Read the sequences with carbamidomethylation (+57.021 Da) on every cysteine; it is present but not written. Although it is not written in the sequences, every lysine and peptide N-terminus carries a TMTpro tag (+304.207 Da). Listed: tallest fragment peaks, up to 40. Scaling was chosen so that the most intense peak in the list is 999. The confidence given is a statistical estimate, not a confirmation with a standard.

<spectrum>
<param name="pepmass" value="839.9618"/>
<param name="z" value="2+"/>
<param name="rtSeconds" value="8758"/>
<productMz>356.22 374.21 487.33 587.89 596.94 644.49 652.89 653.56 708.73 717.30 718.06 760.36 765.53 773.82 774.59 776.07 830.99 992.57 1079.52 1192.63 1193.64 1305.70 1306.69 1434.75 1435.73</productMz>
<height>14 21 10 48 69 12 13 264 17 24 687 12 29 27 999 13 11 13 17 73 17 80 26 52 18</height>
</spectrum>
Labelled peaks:
374.21 y(3) +EII
487.33 y(4) +I
992.57 b(7)
1079.52 b(8) +S
1192.63 b(9) +L
1305.70 b(10) +I
653.56 b(10)++
1434.75 b(11) +E
356.22 y(3)-H2O
1193.64 b(9) iso1
1306.69 b(10) iso1
1435.73 b(11) iso1
Candidate: GLGTDEDSLIEII 0.90
Chemical formula: C67[13C]7H124N14[15N]2O27
Error: +5.5 ppm
Backbone bonds with an ion: 5 of 12
Precursor neutral mass: 1677.909 Da
Termini: one end was not made by the enzyme

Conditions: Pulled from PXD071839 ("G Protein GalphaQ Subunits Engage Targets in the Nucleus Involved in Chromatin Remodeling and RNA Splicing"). In terms of species, the sample is from Homo sapiens. Experimental condition: strain: HEK293A; material: cells; extract: streptavidin pulldown of biotinylated proteins; multiplexed conditions: Galphaq(Q209L)-TurboID, Galphaq(wild type)-TurboID, TurboID-CaaX control. Digestion: trypsin. The fragmentation method was CID, and the measurements were made on Orbitrap Fusion. The fragment scans are low resolution (about ±0.5 m/z).